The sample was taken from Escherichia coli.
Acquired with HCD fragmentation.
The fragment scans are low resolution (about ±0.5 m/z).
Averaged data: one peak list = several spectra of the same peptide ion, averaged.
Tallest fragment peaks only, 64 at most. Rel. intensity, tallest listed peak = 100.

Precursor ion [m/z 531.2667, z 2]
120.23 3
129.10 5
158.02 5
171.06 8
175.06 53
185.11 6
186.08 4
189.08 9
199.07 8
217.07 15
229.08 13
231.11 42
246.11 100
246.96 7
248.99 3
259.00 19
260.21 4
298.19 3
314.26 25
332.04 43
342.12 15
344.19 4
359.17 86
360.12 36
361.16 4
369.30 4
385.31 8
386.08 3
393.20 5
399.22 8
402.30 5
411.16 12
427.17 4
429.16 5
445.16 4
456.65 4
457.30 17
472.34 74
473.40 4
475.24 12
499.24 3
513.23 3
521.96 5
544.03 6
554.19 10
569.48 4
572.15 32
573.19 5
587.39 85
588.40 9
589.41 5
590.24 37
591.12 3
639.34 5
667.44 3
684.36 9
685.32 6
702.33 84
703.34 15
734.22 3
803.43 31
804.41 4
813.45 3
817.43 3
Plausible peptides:
  Q(-17.03)FTDDLIAR (confidence 99%)
Mods: cyclisation to pyroglutamate on Q1; Chemical formula: C47H72N12O16; Explained intensity: 72%; Backbone bonds with an ion: 7 of 8; From protein: L-serine dehydratase 2 (sdaB, P30744); Location: 28-36; Stretches of unproven order: Q1-F2
Ion assignments: [(158.02, "y1-NH3"), (175.06, "y1"), (229.08, "y2-NH3"), (231.11, "a2"), (246.11, "y2"), (259.00, "b2"), (332.04, "a3"), (342.12, "b3-H2O"), (359.17, "y3"), (402.30, "y7^2+"), (472.34, "y4"), (473.40, "y4 isotope"), (475.24, "b4"), (572.15, "b5-H2O"), (587.39, "y5"), (588.40, "y5 isotope"), (590.24, "b5"), (591.12, "b5 isotope"), (684.36, "y6-H2O"), (702.33, "y6"), (803.43, "y7"), (804.41, "y7 isotope")]